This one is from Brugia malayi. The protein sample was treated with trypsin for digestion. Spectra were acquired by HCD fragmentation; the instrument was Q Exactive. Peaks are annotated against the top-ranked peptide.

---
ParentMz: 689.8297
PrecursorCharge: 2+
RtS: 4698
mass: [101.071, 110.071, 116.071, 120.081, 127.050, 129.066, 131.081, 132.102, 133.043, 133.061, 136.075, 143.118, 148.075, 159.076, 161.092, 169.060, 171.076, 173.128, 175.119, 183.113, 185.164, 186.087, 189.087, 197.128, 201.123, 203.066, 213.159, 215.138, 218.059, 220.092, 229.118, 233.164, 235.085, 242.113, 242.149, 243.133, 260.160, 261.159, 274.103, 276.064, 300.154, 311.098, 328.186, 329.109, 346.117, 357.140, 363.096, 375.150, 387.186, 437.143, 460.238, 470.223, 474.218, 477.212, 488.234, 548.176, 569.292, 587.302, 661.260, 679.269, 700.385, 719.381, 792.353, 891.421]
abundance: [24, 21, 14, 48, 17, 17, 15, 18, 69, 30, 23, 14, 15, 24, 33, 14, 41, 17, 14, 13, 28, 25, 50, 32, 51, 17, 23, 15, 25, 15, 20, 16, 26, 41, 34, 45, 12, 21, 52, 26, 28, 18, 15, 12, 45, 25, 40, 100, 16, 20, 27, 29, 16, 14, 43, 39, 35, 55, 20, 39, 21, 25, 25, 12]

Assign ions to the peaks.
y1 132.102
y2 260.160
y4 477.212
y6 679.269
y7 792.353
y8 891.421
b2 189.087
b4 375.150
b5 488.234
b6 587.302
b7 700.385
y2-18 242.149
y2-17 243.133
y3-17 300.154
y6-18 661.260
b2-18 171.076
b3-18 242.113
b4-18 357.140
b5-18 470.223
b6-18 569.292
a2 161.092
a5 460.238
internal SAD 274.103
internal DIV 328.186
internal C[Carbamidomethyl]GQ 346.117
internal SDC[Carbamidomethyl] 363.096
internal SADI 387.186
immonium Q 101.071
immonium C(cam) 133.043

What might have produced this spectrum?
TSADIVISDC[Carbamidomethyl]GQL (99%)

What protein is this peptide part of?
Peptidyl-prolyl cis-trans isomerase (Q17246), residues 159 to 171 (not unique: other genes encoding it, 1).

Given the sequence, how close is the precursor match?
The m/z should be 689.8296 in theory, so the error is +0.2 ppm.

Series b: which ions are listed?
b2, b4, b5, b6 and b7.